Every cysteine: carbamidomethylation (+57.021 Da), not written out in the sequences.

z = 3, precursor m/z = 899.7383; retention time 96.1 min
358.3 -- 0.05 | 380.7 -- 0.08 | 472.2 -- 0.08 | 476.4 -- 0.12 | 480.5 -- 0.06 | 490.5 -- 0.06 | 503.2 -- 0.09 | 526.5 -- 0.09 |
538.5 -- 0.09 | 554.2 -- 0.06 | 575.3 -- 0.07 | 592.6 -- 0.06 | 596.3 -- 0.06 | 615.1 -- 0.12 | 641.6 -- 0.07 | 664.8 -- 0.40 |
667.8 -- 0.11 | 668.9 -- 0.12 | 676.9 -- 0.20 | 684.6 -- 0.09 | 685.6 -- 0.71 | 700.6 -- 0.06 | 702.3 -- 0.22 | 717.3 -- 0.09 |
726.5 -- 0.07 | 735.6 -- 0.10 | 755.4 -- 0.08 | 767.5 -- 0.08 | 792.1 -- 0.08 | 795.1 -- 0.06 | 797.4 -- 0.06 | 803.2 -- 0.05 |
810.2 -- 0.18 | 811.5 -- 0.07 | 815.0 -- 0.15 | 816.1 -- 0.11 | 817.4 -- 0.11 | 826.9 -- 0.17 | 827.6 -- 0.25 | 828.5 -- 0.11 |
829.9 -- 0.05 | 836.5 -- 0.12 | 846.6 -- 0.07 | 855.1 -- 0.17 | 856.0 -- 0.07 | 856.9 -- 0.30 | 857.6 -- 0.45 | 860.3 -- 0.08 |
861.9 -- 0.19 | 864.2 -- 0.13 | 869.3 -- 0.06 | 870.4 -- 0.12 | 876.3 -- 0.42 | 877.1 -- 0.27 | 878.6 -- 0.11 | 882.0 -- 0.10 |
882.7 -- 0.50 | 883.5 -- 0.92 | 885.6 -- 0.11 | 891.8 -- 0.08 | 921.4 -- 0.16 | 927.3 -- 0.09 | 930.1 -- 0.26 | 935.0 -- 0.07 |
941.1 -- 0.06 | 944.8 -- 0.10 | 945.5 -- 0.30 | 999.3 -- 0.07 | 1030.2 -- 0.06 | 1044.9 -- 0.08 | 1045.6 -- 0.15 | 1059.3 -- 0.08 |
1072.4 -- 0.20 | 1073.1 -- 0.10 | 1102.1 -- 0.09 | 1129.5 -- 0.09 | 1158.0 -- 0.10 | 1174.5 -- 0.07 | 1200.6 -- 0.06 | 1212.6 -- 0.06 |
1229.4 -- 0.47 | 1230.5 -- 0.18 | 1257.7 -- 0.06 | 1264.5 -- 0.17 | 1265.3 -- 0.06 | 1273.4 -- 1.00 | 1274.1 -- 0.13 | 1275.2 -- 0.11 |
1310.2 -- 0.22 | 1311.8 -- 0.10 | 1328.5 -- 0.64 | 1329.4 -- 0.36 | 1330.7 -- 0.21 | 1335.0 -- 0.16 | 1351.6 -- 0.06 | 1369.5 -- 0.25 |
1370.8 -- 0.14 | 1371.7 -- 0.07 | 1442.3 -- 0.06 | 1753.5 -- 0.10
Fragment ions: y6+ 702.3, y8+ +EN 945.5, y12+ 1369.5, y12++ 685.6, y15++ +DEV 856.9, b8+ 755.4, b9+ +D 870.4, b12++ +DDE 615.1, b13+ +V 1328.5, b13++ 664.8, b16++ +PDL 827.6, b21++ 1129.5, b24++ +EAS 1273.4, y8-H2O+ 927.3, y12-H2O+ 1351.6, a11+ or b20++ 1072.4, b12+ or b23++ 1229.4, b13+ 13C 1329.4
Potential peptides:
* APLATGEDDDDEVPDLVENFDEASK[Label:13C(6)]	strong, 90%
Monoisotopic mass: 2696.1920 Da
Precursor mass error: +0.4 ppm
Intensity explained: 35%
Bonds covered: 10 of 24
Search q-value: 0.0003
Protein match: Transcription factor BTF3 (Btf3, Q64152)
Residues: 176-200
Species: Mus musculus
Measured neutral mass: 2696.193 Da
Residues whose order the peaks leave open: A1-D8, D11-E12, P14-L16, E18-N19, F20-D21, E22-S24

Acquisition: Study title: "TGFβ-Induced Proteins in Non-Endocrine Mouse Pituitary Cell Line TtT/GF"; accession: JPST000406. The sample is from Mus musculus. Experimental condition: strain: TtT/GF; material: cultured cells; silac mix: vehicle (light) and TGFβ (heavy); fraction: fraction 15. Enzyme used for proteolysis: trypsin. Instrument of acquisition: LTQ Orbitrap. MS2 resolution: low (0.5 m/z tolerance).